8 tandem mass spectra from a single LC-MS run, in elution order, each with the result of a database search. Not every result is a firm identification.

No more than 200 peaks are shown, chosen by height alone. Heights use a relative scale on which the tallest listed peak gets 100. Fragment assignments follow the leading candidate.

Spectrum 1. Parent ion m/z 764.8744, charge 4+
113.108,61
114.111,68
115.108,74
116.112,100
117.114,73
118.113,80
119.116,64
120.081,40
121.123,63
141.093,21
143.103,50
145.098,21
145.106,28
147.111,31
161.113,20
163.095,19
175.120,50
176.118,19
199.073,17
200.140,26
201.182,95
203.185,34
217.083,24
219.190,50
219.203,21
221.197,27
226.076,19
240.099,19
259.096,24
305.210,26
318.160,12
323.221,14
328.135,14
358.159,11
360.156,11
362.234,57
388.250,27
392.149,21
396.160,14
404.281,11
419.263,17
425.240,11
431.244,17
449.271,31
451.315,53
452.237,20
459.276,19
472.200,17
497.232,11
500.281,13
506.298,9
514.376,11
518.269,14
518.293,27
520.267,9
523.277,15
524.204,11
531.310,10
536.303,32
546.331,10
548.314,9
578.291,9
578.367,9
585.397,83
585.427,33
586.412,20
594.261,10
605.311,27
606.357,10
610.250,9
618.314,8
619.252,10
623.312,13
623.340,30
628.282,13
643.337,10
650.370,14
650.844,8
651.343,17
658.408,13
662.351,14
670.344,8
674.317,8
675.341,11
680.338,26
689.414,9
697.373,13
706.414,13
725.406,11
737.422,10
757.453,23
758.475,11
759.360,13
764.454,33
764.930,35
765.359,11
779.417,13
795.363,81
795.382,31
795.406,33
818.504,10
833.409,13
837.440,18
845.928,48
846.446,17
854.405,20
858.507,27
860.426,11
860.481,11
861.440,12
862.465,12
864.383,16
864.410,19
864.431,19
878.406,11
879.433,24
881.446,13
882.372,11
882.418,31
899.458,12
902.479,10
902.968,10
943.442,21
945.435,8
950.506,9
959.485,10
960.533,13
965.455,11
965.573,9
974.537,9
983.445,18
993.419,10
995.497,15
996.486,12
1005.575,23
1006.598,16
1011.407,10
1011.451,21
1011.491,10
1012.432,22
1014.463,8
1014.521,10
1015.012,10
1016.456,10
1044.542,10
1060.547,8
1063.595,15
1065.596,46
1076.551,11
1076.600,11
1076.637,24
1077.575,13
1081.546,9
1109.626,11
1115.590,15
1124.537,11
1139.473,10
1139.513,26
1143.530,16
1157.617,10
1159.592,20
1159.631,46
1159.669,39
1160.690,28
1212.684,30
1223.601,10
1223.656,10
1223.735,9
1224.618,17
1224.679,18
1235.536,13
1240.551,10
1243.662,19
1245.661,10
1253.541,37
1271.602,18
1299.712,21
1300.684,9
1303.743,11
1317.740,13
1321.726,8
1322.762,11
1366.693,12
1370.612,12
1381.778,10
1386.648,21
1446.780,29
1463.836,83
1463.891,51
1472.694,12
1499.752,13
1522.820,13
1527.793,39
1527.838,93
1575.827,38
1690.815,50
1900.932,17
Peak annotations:
* 451.315 = y1 +K(+304.21)
* 1212.684 = y7
* 1299.712 = y8 +S
* 650.370 = y8^2+
* 1446.780 = y9 +F
* 1575.827 = y10 +E
* 845.928 = y11^2+ +D
* 902.479 = y12^2+ +I
* 959.485 = y13^2+ +N
* 362.234 = b1 +(+304.21)-G
* 449.271 = b2 +S
* 536.303 = b3 +S
* 623.340 = b4 +S
* 680.338 = b5 +G
* 795.382 = b6 +D
* 882.418 = b7 +S
* 1011.451 = b8 +E
* 1139.513 = b9 +Q
* 1253.541 = b10 +N
* 818.504 = y4-NH3
* 779.417 = y10-H2O^2+
* 1900.932 = y13-NH3
* 950.506 = y13-H2O^2+
* 1014.521 = y14-H2O^2+
* 518.293 = b3-H2O
* 605.311 = b4-H2O
* 662.351 = b5-H2O
* 864.410 = b7-H2O
* 1235.536 = b10-H2O
* 358.159 = int IDE
* 472.200 = int NIDE
* 500.281 = int TELR
* 305.210 = cleaved tag
* 113.108 = tag reporter
* 114.111 = tag reporter
* 115.108 = tag reporter
* 116.112 = tag reporter
* 117.114 = tag reporter
* 118.113 = tag reporter
* 119.116 = tag reporter
* 121.123 = tag reporter
Interpretation: (+304.21)-GSSSGDSEQNIDEFSFTELRDK(+304.21)
Est. probability: 0.99
Precursor error: -4.8 ppm; Intensity explained: 32%; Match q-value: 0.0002

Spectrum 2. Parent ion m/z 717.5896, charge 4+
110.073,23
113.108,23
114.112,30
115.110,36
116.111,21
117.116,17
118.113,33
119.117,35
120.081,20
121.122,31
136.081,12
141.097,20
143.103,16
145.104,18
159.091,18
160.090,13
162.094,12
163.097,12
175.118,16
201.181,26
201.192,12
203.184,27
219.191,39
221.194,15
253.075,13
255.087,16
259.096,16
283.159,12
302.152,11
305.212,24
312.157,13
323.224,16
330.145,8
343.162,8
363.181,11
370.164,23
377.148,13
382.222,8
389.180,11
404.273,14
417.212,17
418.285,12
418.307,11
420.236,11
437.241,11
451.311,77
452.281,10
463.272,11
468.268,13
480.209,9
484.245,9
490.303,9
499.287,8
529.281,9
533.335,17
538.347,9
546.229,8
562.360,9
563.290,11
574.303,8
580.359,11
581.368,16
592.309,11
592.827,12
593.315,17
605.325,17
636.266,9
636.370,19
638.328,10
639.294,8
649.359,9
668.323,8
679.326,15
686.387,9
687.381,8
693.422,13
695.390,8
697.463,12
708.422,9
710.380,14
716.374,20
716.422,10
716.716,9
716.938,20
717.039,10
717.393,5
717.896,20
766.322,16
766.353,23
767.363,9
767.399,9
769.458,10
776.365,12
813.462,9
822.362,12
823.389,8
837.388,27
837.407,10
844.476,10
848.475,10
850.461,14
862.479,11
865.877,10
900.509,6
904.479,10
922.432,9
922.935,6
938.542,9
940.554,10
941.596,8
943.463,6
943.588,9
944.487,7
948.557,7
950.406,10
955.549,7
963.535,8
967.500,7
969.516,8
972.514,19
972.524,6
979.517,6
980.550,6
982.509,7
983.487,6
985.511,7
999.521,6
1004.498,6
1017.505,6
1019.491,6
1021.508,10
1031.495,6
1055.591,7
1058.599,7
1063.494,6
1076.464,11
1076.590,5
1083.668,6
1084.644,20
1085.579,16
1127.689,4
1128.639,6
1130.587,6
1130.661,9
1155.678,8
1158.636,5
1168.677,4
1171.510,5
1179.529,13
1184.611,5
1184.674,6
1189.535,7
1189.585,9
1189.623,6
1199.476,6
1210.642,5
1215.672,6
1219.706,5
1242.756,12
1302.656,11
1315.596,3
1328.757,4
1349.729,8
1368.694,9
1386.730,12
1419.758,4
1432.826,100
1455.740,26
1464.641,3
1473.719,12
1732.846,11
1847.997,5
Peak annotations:
* 175.118 = y1 +R
* 679.326 = y5
* 766.353 = y6 +S
* 837.388 = y7 +A
* 418.307 = b1 +(+304.21)-L
* 533.335 = b2 +D
* 972.514 = b6
* 1085.579 = b7 +L
* 1184.674 = b8 +V
* 592.827 = b8^2+
* 1386.730 = b10 +SD
* 1464.641 = y13-NH3
* 1368.694 = b10-H2O
* 1455.740 = b11-H2O
* 110.073 = H immonium
* 305.212 = cleaved tag
* 113.108 = tag reporter
* 114.112 = tag reporter
* 115.110 = tag reporter
* 116.111 = tag reporter
* 117.116 = tag reporter
* 118.113 = tag reporter
* 119.117 = tag reporter
* 121.122 = tag reporter
* 767.363 = y6 isotope
Interpretation: (+304.21)-LDSHSQLVSDSVEDDVASFDNQR
Est. probability: 0.90
Precursor error: -8.0 ppm; Intensity explained: 23%; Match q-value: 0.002

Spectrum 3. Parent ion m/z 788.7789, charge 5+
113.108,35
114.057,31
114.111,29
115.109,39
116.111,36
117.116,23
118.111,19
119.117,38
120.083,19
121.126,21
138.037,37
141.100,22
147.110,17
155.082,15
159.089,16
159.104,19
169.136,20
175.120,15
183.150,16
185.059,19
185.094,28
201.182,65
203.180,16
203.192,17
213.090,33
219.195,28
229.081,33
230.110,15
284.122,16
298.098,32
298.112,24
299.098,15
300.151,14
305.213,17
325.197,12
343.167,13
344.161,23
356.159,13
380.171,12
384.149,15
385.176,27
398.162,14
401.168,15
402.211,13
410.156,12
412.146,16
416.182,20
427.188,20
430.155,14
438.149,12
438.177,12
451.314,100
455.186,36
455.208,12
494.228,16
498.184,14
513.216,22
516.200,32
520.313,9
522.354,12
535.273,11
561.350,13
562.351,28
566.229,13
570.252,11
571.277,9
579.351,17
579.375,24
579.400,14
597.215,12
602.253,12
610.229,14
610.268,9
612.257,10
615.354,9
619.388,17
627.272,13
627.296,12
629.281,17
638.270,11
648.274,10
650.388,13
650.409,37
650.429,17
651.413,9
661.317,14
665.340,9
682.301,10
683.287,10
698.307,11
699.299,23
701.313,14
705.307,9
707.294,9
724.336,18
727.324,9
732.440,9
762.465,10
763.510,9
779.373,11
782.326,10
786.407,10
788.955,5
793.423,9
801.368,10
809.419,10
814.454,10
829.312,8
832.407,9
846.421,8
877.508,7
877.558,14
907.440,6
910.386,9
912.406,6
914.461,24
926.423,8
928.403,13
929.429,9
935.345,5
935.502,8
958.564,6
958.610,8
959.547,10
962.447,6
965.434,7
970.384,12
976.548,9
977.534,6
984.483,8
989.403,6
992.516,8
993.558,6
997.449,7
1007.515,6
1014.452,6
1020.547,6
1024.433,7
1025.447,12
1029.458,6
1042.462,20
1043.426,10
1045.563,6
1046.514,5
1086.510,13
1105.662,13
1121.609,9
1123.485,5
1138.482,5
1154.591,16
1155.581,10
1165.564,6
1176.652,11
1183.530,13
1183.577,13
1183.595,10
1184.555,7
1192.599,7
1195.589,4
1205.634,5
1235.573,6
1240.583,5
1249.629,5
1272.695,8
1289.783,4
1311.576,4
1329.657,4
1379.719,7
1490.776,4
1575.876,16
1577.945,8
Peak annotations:
* 451.314 = y1 +K(+304.21)
* 579.375 = y2 +Q
* 650.409 = y3 +A
* 763.510 = y4 +L
* 877.558 = y5 +N
* 1105.662 = y7 +LD
* 1289.783 = y9 +LA
* 229.081 = b2 +(+42.01)-AD
* 430.155 = b4 +SN
* 562.351 = y2-NH3
* 298.098 = b3-H2O
* 412.146 = b4-H2O
* 597.215 = b6-NH3
* 305.213 = cleaved tag
* 113.108 = tag reporter
* 114.111 = tag reporter
* 115.109 = tag reporter
* 116.111 = tag reporter
* 117.116 = tag reporter
* 118.111 = tag reporter
* 119.117 = tag reporter
* 651.413 = y3 isotope
Interpretation: (+42.01)-ADSNPSSGSPGETQNPIPDGNAPSESDLALDNLAQK(+304.21)
Est. probability: 0.60
Runners-up: anything else - 0.40

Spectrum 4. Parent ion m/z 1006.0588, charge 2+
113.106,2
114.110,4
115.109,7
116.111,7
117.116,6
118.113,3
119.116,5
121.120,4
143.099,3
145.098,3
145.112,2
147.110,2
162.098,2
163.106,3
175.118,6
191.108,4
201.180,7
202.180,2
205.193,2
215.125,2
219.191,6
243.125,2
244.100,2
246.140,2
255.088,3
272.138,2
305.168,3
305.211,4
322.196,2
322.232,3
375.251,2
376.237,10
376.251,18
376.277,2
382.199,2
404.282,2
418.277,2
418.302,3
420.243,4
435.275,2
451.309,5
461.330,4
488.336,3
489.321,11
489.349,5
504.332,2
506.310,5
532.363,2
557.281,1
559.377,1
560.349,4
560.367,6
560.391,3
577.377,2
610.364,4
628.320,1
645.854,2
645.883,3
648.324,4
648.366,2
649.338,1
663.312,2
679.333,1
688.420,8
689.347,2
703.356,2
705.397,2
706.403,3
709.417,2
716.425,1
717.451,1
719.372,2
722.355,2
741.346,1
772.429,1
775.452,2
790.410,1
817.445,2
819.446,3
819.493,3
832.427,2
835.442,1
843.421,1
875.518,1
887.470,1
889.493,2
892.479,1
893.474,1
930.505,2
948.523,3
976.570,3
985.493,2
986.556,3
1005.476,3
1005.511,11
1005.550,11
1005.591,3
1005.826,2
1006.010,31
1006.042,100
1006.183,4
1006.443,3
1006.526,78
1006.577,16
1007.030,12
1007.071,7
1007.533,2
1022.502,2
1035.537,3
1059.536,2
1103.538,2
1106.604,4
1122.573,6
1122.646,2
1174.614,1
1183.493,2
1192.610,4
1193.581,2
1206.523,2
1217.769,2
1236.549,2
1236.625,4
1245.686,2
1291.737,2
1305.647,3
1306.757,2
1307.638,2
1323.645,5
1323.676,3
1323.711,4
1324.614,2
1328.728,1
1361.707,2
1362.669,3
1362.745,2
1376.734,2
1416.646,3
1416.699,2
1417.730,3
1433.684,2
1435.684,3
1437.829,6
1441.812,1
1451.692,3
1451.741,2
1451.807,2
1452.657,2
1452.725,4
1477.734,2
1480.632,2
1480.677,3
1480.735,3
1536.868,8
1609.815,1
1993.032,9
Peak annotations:
* 175.118 = y1 +R
* 435.275 = y3 +LF
* 506.310 = y4 +A
* 948.523 = y8
* 1035.537 = y9 +S
* 1122.573 = y10 +S
* 1236.625 = y11 +N
* 1323.645 = y12 +S
* 1451.692 = y13 +Q
* 376.251 = b1 +(+304.21)-A
* 560.367 = b3 +IA
* 688.420 = b4 +Q
* 775.452 = b5 +S
* 889.493 = b6 +N
* 1192.610 = b9 +SSE
* 1376.734 = b11 +IA
* 689.347 = y6-NH3
* 930.505 = y8-H2O
* 1305.647 = y12-H2O
* 1433.684 = y13-H2O
* 1174.614 = b9-H2O
* 461.330 = a2
* 532.363 = a3
* 1006.042 = p^2+
* 305.211 = cleaved tag
* 113.106 = tag reporter
* 114.110 = tag reporter
* 115.109 = tag reporter
* 116.111 = tag reporter
* 117.116 = tag reporter
* 118.113 = tag reporter
* 119.116 = tag reporter
* 121.120 = tag reporter
Interpretation: (+304.21)-AIAQSNSSEIAEALFR
Est. probability: 0.99
Precursor error: +17.0 ppm; Intensity explained: 33%; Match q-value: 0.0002

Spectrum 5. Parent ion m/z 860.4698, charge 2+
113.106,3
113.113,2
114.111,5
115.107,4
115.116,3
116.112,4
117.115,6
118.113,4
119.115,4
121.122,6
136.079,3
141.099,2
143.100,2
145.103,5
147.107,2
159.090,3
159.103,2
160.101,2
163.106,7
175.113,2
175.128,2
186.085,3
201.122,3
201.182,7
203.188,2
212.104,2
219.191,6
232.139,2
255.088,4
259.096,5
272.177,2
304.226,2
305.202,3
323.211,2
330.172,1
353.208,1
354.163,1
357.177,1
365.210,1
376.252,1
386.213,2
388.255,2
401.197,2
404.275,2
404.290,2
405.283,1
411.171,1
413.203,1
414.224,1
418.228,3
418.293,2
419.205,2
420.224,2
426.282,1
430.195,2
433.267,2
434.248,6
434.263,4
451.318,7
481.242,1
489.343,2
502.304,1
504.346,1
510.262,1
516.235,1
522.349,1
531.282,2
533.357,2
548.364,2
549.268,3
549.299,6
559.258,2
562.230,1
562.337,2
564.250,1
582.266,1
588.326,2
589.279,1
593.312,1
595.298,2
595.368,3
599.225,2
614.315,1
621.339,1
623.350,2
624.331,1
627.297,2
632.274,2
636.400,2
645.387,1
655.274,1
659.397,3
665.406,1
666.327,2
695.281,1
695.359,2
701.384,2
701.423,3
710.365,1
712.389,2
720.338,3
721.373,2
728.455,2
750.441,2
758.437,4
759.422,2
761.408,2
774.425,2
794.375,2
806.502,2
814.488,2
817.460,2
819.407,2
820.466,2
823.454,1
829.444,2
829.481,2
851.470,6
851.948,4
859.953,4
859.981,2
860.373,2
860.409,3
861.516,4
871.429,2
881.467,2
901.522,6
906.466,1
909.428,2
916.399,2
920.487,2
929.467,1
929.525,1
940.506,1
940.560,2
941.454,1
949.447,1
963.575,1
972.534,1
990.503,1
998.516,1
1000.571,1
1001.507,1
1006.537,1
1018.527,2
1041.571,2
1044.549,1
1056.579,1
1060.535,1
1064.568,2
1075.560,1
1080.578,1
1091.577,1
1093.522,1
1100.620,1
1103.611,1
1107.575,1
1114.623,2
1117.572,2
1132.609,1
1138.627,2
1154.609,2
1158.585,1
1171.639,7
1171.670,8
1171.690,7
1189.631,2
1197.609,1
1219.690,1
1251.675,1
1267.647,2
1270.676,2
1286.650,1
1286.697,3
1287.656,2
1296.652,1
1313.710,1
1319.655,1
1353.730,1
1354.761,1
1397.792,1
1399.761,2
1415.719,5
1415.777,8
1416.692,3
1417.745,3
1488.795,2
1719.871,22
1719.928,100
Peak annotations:
* 232.139 = y2 +GR
* 588.326 = y5 +GLW
* 701.423 = y6 +I
* 814.488 = y7 +L
* 901.522 = y8 +S
* 1000.571 = y9 +V
* 1114.623 = y10 +N
* 1171.670 = y11 +G
* 1286.697 = y12 +D
* 434.248 = b1 +(+304.21)-E
* 720.338 = b4 +DGN
* 819.407 = b5 +V
* 1132.609 = b8 +SLI
* 1189.631 = b9 +G
* 1488.795 = b11 +LW
* 401.197 = y3-NH3
* 549.299 = y10-NH3^2+
* 1154.609 = y11-NH3
* 531.282 = b2-H2O
* 1001.507 = b7-H2O
* 1171.639 = b9-H2O
* 851.470 = p-H2O^2+
* 851.948 = p-NH3^2+
* 1719.928 = p
* 159.090 = W immonium
* 113.106 = tag reporter
* 113.113 = tag reporter
* 114.111 = tag reporter
* 115.107 = tag reporter
* 115.116 = tag reporter
* 116.112 = tag reporter
* 117.115 = tag reporter
* 118.113 = tag reporter
* 119.115 = tag reporter
* 121.122 = tag reporter
Interpretation: (+304.21)-EDGNVSLIGLWGR
Est. probability: 0.99
Precursor error: -0.5 ppm; Intensity explained: 39%; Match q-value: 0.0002

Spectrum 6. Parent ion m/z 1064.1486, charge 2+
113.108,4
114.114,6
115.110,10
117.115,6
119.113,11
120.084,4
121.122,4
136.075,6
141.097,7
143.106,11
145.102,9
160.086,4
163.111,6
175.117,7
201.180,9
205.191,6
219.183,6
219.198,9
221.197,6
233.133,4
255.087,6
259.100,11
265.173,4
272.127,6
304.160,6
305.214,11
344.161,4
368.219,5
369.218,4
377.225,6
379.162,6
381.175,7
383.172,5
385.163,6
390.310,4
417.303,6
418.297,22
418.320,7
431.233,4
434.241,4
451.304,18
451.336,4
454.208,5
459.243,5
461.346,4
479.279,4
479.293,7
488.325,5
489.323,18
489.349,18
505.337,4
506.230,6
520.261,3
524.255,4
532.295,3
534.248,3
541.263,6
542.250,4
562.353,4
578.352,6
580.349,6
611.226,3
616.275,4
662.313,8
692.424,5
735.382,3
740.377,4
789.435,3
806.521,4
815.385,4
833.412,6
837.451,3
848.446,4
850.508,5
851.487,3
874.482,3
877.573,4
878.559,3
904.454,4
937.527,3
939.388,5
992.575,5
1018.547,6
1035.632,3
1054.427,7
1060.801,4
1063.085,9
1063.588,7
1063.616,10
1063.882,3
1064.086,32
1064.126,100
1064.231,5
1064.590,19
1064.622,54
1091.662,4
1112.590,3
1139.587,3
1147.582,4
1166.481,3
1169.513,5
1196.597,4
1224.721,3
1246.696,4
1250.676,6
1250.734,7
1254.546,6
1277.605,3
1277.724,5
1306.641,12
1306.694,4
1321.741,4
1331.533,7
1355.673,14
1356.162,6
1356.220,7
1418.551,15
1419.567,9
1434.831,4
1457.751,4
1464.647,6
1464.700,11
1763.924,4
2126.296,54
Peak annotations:
* 580.349 = y2 +EK(+304.21)
* 806.521 = y4 +IL
* 877.573 = y5 +A
* 992.575 = y6 +D
* 1091.662 = y7 +V
* 418.297 = b1 +(+304.21)-L
* 850.508 = b5
* 937.527 = b6 +S
* 1250.676 = b9 +VVD
* 1321.741 = b10 +A
* 1434.831 = b11 +I
* 562.353 = y2-H2O
* 461.346 = a2
* 1064.126 = p^2+
* 136.075 = Y immonium
* 305.214 = cleaved tag
* 113.108 = tag reporter
* 114.114 = tag reporter
* 115.110 = tag reporter
* 117.115 = tag reporter
* 119.113 = tag reporter
* 121.122 = tag reporter
* 1064.622 = p^2+ isotope
Interpretation: (+304.21)-LAPTYSVVDAILEK(+304.21)
Est. probability: 0.90
Precursor error: +17.8 ppm; Intensity explained: 30%; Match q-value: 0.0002

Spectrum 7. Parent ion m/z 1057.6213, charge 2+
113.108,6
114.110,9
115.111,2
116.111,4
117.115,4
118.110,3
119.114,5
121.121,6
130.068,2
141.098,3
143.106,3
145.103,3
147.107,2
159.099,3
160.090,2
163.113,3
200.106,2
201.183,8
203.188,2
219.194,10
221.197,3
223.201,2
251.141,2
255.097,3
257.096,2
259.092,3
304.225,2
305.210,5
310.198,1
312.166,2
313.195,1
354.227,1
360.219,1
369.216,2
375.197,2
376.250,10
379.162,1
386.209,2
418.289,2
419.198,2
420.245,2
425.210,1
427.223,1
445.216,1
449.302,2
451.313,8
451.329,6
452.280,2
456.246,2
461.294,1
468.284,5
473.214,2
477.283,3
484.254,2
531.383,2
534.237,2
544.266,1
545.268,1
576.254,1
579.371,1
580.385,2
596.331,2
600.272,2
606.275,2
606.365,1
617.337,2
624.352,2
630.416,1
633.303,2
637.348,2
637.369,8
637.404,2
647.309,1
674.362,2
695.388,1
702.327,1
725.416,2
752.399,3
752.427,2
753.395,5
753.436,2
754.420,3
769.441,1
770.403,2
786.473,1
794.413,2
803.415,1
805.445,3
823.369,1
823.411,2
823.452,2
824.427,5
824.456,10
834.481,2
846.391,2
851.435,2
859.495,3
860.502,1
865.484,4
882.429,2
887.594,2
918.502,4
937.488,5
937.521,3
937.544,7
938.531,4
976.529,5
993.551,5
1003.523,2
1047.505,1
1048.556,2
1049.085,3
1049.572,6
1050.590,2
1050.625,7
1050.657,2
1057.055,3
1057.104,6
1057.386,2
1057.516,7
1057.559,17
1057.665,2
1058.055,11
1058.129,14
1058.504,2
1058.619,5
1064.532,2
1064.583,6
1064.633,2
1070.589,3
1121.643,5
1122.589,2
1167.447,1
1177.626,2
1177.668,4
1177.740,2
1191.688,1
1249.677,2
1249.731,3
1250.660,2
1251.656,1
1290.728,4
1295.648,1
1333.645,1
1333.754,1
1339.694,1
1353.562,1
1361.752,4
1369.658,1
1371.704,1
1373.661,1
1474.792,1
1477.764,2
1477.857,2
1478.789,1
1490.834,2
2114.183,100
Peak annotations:
* 451.313 = y1 +K(+304.21)
* 752.399 = y4 +DGE
* 865.484 = y5 +L
* 993.551 = y6 +Q
* 1064.583 = y7 +A
* 1177.668 = y8 +I
* 1290.728 = y9 +L
* 1490.834 = y11 +EA
* 376.250 = b1 +(+304.21)-A
* 624.352 = b3 +TF
* 753.395 = b4 +E
* 824.456 = b5 +A
* 937.521 = b6 +L
* 1050.625 = b7 +I
* 1121.643 = b8 +A
* 1249.731 = b9 +Q
* 976.529 = y6-NH3
* 637.369 = y9-NH3^2+
* 449.302 = a2
* 1049.085 = p-NH3^2+
* 2114.183 = p
* 305.210 = cleaved tag
* 113.108 = tag reporter
* 114.110 = tag reporter
* 115.111 = tag reporter
* 116.111 = tag reporter
* 117.115 = tag reporter
* 118.110 = tag reporter
* 119.114 = tag reporter
* 121.121 = tag reporter
Interpretation: (+304.21)-ATFEALIAQLDGEK(+304.21)
Est. probability: 0.99
Precursor error: +18.9 ppm; Intensity explained: 43%; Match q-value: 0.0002

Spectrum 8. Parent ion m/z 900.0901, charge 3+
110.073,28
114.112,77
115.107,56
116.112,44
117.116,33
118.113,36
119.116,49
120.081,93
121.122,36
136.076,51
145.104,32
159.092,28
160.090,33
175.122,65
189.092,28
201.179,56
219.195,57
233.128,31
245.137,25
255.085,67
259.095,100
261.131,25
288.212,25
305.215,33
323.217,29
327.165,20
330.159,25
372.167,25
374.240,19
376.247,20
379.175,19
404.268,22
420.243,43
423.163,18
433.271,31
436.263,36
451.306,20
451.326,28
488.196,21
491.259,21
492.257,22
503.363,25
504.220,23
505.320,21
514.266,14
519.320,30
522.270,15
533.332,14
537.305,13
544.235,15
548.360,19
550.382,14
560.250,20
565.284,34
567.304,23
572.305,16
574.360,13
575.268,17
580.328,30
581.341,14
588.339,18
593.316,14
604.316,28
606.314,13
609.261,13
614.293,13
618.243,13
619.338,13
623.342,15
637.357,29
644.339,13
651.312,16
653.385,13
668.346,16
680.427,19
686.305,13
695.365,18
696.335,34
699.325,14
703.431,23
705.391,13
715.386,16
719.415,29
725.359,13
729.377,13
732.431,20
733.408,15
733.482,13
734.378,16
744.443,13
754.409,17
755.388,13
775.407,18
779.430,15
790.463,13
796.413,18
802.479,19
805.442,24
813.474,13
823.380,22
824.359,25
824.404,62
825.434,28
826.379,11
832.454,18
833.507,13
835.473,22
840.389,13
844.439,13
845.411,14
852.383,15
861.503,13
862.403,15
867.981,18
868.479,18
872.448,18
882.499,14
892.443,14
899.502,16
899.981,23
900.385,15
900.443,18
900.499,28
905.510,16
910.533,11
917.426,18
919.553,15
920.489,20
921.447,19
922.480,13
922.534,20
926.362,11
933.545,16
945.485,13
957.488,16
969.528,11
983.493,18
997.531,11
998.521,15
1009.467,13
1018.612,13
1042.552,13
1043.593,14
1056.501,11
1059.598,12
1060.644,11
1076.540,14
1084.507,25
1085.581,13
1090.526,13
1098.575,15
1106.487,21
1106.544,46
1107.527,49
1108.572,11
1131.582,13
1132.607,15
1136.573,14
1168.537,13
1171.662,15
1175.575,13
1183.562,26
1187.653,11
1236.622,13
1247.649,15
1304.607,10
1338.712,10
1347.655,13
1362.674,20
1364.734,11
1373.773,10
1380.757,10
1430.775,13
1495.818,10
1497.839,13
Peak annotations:
* 175.122 = y1 +R
* 604.316 = y6
* 862.403 = y8 +EE
* 1009.467 = y9 +F
* 1106.544 = y10 +P
* 565.284 = b2 +(+304.21)-ME
* 696.335 = b3 +M
* 824.404 = b4 +Q
* 921.447 = b5 +P
* 1084.507 = b6 +Y
* 1183.562 = b7 +V
* 537.305 = a2
* 668.346 = a3
* 136.076 = Y immonium
* 114.112 = tag reporter
* 115.107 = tag reporter
* 116.112 = tag reporter
* 117.116 = tag reporter
* 118.113 = tag reporter
* 119.116 = tag reporter
* 121.122 = tag reporter
Interpretation: (+304.21)-MEMQPYVFM(+15.99)DPFEELGMGAR
Est. probability: 0.99
Precursor error: +8.5 ppm; Intensity explained: 20%; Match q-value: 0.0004

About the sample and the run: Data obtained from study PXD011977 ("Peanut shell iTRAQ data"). Sampled organism(s): Arachis hypogaea. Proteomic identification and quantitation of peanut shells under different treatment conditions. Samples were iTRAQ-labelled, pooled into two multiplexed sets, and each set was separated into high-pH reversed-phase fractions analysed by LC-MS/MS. Experimental condition: run type: fraction series; material: shell; extract: high-pH reversed-phase peptide fraction; itraq channels: mixed treatment conditions. Digestion protease: trypsin. Data were collected on TripleTOF 5600.